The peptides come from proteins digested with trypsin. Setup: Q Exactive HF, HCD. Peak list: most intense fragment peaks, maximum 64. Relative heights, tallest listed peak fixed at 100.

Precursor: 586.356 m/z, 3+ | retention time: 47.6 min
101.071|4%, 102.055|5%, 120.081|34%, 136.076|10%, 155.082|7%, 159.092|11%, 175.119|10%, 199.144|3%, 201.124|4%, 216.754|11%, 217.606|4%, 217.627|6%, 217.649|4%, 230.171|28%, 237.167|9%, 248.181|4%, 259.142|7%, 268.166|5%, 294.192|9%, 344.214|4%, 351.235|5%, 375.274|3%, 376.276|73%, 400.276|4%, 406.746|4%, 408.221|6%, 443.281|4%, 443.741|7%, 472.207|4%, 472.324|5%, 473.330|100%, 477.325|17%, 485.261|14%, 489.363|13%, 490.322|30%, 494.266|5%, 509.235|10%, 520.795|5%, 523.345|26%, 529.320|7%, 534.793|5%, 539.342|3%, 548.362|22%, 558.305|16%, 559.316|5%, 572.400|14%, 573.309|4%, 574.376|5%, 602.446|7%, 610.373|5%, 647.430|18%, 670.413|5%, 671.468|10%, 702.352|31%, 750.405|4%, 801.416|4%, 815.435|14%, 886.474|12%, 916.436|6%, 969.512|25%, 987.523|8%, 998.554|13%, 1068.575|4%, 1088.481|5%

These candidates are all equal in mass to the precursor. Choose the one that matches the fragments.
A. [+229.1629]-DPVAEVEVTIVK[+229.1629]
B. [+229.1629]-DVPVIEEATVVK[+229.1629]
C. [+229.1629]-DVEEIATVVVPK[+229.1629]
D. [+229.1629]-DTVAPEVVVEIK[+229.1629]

[+229.1629]-DVEEIATVVVPK[+229.1629], option C. Matched fragment ions of the b and y series: 3 for A, 1 for B, 10 for C and 2 for D.

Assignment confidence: 0.99
Assignments: y1 = 376.276, y2 = 473.330, y2(2+) = 237.167, y3 = 572.400, y4 = 671.468, b3 = 573.309, b4 = 702.352, b5 = 815.435, b6 = 886.474, b7 = 987.523, b7-18 = 969.512, b8-18 = 1068.575, imm E = 102.055, cleaved tag = 230.171